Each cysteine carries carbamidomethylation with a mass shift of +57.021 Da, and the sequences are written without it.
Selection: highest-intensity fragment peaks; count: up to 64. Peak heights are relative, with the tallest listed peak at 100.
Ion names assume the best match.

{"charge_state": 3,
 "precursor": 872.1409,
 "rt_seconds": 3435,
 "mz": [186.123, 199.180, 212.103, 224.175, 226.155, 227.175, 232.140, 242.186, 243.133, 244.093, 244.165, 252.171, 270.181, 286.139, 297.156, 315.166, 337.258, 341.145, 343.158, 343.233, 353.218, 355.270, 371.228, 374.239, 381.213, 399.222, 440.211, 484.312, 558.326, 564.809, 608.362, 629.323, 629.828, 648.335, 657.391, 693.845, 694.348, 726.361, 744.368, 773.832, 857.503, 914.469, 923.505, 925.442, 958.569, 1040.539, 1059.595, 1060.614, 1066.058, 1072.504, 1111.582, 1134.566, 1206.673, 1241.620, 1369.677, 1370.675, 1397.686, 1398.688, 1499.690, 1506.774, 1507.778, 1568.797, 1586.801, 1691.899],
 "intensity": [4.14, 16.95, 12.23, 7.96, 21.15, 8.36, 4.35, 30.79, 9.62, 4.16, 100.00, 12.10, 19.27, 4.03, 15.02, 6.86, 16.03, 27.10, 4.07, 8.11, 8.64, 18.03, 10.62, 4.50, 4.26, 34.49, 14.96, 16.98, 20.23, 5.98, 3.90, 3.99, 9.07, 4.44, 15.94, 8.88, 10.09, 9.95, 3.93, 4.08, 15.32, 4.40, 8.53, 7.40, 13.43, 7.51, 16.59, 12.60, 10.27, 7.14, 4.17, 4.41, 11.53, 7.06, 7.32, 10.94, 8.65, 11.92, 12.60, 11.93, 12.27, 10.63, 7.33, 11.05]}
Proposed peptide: unidentified

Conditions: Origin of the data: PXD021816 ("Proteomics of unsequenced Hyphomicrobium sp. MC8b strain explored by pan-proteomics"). The sample analysed here came from Hyphomicrobium sp. MC8b. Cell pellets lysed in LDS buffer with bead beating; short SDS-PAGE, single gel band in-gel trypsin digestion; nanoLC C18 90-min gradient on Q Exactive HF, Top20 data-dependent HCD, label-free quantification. Recorded for this sample: strain: MC8b; material: cells; medium: mineral minimal medium; time: exponential phase; genome: PRJEB40967. The peptides come from proteins digested with trypsin. Spectra from Q Exactive HF.